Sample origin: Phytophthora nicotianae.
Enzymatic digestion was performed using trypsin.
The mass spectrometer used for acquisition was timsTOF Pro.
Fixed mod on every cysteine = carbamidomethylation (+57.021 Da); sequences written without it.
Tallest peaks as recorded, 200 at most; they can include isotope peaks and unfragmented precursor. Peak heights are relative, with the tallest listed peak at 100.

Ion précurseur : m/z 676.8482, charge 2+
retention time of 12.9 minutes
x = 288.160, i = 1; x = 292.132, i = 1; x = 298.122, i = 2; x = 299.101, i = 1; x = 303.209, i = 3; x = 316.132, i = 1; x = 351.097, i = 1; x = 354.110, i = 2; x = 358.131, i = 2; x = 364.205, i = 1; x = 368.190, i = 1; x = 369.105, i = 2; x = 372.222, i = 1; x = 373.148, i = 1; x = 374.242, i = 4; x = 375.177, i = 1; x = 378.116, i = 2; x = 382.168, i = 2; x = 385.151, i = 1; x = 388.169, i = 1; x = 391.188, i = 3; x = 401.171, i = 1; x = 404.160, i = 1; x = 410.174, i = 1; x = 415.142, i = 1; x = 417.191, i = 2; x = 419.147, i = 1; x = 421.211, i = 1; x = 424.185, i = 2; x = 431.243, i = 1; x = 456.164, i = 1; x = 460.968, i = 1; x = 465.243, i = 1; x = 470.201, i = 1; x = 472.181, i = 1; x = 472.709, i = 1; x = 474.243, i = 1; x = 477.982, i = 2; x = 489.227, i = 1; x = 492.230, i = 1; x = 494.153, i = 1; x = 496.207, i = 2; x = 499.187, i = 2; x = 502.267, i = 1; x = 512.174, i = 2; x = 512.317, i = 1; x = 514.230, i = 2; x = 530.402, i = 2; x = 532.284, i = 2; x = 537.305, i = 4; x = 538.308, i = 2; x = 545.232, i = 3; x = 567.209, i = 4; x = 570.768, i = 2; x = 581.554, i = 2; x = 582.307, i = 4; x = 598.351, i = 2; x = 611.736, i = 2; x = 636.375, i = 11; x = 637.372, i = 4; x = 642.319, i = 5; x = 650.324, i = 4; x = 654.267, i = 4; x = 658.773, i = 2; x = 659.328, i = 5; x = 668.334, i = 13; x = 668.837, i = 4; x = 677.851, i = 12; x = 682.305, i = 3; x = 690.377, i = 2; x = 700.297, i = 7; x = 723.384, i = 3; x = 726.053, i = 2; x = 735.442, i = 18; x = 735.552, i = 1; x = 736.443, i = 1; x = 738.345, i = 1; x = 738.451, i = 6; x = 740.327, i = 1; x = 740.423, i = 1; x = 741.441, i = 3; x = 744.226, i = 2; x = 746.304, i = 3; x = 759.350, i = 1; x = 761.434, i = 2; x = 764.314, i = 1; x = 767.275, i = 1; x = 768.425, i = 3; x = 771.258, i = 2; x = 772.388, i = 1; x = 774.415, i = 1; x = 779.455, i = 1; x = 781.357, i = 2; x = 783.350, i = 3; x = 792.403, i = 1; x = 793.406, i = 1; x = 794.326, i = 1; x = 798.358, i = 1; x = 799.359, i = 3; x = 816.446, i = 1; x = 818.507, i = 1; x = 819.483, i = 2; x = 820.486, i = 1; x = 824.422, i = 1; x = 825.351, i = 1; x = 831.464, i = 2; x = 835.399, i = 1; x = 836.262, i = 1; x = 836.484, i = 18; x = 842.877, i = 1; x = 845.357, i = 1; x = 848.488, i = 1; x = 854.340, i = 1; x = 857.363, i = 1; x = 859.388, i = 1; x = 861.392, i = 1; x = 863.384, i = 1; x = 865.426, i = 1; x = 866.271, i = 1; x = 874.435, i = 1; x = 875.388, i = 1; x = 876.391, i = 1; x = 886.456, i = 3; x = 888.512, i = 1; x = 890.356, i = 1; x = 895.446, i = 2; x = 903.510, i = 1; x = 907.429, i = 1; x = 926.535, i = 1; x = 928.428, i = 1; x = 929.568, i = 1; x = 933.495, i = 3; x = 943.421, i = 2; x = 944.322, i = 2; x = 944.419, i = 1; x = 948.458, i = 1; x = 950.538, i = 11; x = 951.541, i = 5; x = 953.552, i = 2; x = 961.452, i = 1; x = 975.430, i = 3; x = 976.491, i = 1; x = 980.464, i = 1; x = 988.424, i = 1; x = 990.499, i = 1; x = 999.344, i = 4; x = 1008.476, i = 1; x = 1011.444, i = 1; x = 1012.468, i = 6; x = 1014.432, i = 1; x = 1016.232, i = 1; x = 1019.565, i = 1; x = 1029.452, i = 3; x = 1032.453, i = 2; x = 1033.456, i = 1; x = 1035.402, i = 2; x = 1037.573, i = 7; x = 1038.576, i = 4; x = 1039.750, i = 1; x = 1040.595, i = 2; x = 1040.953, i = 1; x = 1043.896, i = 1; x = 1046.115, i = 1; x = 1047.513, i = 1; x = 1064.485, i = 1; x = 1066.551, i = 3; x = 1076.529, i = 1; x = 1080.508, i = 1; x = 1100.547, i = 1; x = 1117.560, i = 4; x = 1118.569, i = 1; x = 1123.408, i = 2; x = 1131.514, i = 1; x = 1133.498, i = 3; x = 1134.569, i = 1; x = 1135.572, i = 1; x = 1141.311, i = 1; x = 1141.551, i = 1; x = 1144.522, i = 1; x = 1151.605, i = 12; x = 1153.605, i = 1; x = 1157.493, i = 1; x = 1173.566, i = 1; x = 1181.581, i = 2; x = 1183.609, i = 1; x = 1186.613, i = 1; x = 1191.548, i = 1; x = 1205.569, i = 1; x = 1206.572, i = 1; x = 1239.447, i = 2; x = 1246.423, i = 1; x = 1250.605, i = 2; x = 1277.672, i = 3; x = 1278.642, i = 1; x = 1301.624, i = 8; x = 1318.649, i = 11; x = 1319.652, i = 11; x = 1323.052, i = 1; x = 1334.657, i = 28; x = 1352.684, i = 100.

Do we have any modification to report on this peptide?
No, none.

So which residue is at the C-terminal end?
K, that is, lysine.

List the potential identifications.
{"SNNSNTVVYAGVK": "99%"}

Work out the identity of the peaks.
int. YAG	292.13
b3-NH3	299.10
y3	303.21
b3	316.13
y4	374.24
b4-H2O	385.15
b5-H2O	499.19
y5	537.31
y5 isotope	538.31
y6	636.38
prec-NH3 2+	668.33
prec-NH3 2+ isotope	668.84
b7-NH3	700.30
y7	735.44
y7 isotope	736.44
b8-NH3	799.36
y8	836.48
y9-NH3	933.50
y9	950.54
y9 isotope	951.54
b9-H2O	961.45
y10-H2O	1019.57
y10	1037.57
y10 isotope	1038.58
y11-NH3	1134.57
y11-NH3 isotope	1135.57
y11	1151.61
prec	1352.68